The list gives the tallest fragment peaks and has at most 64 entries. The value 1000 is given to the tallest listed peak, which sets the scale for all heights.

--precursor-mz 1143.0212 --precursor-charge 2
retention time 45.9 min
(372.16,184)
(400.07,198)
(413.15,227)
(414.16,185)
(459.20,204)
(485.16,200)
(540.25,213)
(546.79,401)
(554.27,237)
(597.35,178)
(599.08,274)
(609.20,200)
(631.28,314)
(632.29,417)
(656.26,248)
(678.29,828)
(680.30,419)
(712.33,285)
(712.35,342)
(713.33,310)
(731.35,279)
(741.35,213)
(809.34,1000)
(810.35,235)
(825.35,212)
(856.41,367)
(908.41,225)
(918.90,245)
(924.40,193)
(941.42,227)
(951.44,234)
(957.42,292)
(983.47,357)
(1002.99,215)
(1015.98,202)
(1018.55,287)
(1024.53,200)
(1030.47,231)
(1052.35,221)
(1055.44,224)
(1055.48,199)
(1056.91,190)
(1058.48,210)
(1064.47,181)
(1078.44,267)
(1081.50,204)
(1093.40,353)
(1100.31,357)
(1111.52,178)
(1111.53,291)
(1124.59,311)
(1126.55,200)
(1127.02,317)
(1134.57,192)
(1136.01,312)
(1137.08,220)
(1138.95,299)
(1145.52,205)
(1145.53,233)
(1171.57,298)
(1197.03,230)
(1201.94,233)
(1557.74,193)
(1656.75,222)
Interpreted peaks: 372.16 -> b4+; 459.20 -> b5+; 631.28 -> b7+; 678.29 -> y6+; 712.35 -> b8-H2O+; 809.34 -> y7+; 810.35 -> y7+ isotope; 908.41 -> y8+; 957.42 -> y18++; 1030.47 -> b11+; 1055.44 -> y9+; 1126.55 -> b12-NH3+
Call: GTNVSATVDGQLSM[Oxidation]VMGEDMVK
Conf.: fair
Alternatives: GTNVSATVDGQLSMVM[Oxidation]GEDMVK - speculative
Neutral mass: 2284.028 Da

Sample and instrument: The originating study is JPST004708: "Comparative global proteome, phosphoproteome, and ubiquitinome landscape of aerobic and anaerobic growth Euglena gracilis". The sample comes from Euglena gracilis. Digest: trypsin. Low-resolution MS/MS; allow 0.5 m/z on fragment masses.